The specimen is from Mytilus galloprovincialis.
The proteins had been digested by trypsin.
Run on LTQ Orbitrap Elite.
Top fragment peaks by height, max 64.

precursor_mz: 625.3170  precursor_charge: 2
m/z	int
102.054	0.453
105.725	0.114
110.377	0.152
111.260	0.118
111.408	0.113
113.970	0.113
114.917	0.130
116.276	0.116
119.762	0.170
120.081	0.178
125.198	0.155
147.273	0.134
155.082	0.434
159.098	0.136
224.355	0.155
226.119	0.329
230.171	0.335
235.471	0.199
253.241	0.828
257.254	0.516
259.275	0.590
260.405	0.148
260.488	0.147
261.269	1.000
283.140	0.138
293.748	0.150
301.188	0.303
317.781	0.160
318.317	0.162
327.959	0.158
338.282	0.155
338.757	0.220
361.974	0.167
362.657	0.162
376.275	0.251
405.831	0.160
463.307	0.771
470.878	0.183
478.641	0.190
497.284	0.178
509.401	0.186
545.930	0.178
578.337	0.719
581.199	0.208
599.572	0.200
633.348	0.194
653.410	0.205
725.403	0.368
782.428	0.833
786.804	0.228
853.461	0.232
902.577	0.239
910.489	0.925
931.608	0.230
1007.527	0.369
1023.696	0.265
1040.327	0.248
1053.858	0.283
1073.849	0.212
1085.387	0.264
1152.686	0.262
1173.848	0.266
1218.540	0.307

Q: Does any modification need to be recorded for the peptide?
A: Yes, it has acetylation on the N-terminus and a TMT 6/10/11-plex tag on K10.

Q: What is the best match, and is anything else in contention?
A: (+42.01)-AEPGAGFDSK(+229.16)
Estimated probability: 0.99

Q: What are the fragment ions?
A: 102.05 = imm(E), 120.08 = imm(F), 226.12 = int PGA, 230.17 = whole tag, 283.14 = int PGAG, 376.28 = y1, 463.31 = y2, 578.34 = y3, 725.40 = y4, 782.43 = y5, 853.46 = y6, 910.49 = y7, 1007.53 = y8

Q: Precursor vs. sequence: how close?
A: The deviation from the calculated m/z of 625.3167 is +0.4 ppm.

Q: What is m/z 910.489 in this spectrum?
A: At m/z 910.489 the ion is y7, which denotes the last 7 residues (GAGFDSK), charge 1+.

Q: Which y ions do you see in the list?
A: y1, y2, y3, y4, y5, y6, y7 and y8.